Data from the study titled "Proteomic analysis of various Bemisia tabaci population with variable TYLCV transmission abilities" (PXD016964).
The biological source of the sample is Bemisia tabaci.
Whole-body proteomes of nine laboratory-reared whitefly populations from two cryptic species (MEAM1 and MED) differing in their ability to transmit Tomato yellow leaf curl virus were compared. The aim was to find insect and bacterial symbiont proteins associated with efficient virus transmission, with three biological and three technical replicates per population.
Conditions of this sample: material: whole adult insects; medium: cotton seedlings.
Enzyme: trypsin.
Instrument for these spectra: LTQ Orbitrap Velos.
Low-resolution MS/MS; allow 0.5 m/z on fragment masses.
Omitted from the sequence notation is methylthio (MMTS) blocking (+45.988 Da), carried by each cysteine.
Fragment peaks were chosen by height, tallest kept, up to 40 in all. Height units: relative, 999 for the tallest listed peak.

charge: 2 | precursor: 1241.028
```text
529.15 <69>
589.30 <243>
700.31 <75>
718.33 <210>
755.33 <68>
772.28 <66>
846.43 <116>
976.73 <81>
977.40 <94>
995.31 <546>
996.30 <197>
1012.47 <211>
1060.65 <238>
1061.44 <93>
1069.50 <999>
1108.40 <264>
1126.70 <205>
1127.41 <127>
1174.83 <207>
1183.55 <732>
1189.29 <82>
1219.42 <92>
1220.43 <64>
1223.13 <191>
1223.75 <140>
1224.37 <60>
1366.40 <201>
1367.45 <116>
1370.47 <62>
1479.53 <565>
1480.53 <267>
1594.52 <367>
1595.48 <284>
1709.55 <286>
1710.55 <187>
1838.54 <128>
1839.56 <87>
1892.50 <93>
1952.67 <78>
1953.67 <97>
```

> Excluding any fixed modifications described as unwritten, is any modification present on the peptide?
Nope.

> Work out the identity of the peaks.
* 1069.50 = y17(2+)
* 1183.55 = y19(2+)
* 1479.53 = y11
* 995.31 = y7
* 1594.52 = y12
* 1709.55 = y13
* 1595.48 = y12 isotope
* 1480.53 = y11 isotope
* 1108.40 = y8
* 589.30 = y4
* 1012.47 = y16(2+)
* 718.33 = y5
* 1126.70 = y18(2+)
* 1366.40 = y10
* 996.30 = y7 isotope
* 1710.55 = y13 isotope
* 1838.54 = y14
* 1367.45 = y10 isotope
* 846.43 = y6
* 1953.67 = y15 isotope
* 1892.50 = b16
* 1219.42 = y9-H2O
* 1839.56 = y14 isotope
* 976.73 = y15(2+)
* 1952.67 = y15
* 700.31 = y5-H2O
* 529.15 = b5
* 755.33 = b7-NH3
* 772.28 = b7

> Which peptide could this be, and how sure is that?
DLDNANEDDLEEICKELWDR (99%)

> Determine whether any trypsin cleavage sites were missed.
Yes: after K15 (1 in all).

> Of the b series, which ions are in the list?
b5, b7 and b16.

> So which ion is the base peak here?
That peak, m/z 1069.50, is y17(2+): the last 17 residues (NANEDDLEEICKELWDR), charge 2+.

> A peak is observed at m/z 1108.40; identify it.
The peak at m/z 1108.40 is assigned to y8, which represents the last 8 residues (ICKELWDR), charge 1+.